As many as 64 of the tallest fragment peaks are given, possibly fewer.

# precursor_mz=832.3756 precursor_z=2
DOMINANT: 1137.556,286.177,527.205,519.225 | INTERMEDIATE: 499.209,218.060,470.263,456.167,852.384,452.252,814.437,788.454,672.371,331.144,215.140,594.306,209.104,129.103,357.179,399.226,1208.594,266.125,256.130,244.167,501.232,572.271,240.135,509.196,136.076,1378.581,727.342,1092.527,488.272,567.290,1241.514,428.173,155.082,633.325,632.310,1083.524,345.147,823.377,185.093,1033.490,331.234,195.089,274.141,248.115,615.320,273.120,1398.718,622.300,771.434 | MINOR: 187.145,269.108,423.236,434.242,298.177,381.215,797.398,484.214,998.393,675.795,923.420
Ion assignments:
b2	218.060
y3	286.177
y4	423.236
a4	428.173
b4	456.167
a5	499.209
b5-H2O	509.196
b5	527.205
y6	567.290
y8	797.398
precursor-H2O^2	823.377
b9	998.393
y11	1137.556
y12	1208.594
b12	1241.514
b13	1378.581
Suggested sequence: C(cam)GTHAPGWMVGSHPGL, probability 90%
Modified residues: carbamidomethylation on C1
Chemical formula: C72H106N22O20S2
Monoisotopic mass: 1662.7395 Da
Error: -1.7 ppm
Share of listed intensity explained: 40%
Backbone bonds with an ion: 8 of 15
Measured neutral mass: 1662.737 Da
Specificity: one end was not made by the enzyme

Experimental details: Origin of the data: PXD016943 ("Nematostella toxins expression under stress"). Species: Nematostella vectensis. Sample details: material: whole polyps (3 females pooled); strain: North Carolina population; treatment: control (20 °C, normal conditions). Proteins were cut into peptides with trypsin. The fragmentation method was HCD, and the measurements were made on Q Exactive.